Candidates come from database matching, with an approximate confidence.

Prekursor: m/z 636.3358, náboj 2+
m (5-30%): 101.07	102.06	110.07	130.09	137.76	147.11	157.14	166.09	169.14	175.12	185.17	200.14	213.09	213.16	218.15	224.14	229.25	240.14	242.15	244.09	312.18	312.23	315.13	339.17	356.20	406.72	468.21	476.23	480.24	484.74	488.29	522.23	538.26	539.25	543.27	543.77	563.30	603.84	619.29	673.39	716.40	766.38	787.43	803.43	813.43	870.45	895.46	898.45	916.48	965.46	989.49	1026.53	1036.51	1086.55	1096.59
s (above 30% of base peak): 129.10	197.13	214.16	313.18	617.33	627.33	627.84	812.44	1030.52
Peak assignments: a1 = 101.07; imm. E = 102.06; y2-H2O = 200.14; a2 = 214.16; y2 = 218.15; b2-H2O = 224.14; b2 = 242.15; b3-NH3 = 339.17; b3 = 356.20; b4-NH3 = 468.21; y5 = 488.29; b5-H2O = 538.26; b5-NH3 = 539.25; y11-H2O^2 = 563.30; y6 = 617.33; parent-H2O^2 = 627.33; y7 = 716.40; b7-H2O = 766.38; y8 = 787.43; y9 = 916.48; b9-H2O = 965.46; y10 = 1030.52; b10-H2O = 1036.51
Plausible peptides:
1. QLNEAVEQAAKA (confident)
PTMs: none
Formula: C53H90N16O20
Monoisotopic mass: 1270.6517 Da
Matched intensity: 38%
Bonds covered: 7 of 11
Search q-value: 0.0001
Source protein: Prismane_assoc: hybrid cluster protein-associated redox disulfide domain (DEACI_0214, A0A8S0WHT9)
Protein positions: 57-68
Species: Acididesulfobacillus acetoxydans
Stretches of unproven order: Q1-L2, Q8-A10, K11-A12

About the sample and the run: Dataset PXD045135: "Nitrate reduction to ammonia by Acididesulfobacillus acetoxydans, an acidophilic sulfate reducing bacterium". Species of origin: Acididesulfobacillus acetoxydans. Conditions of this sample: strain: DSM 29876; material: cells; medium: anoxic basal medium with glycerol and yeast extract; time: mid-exponential phase; treatment: nitrate as electron acceptor (20 mM nitrate). Digestion protease: trypsin. MS/MS on Orbitrap Exploris 480, fragmentation by HCD.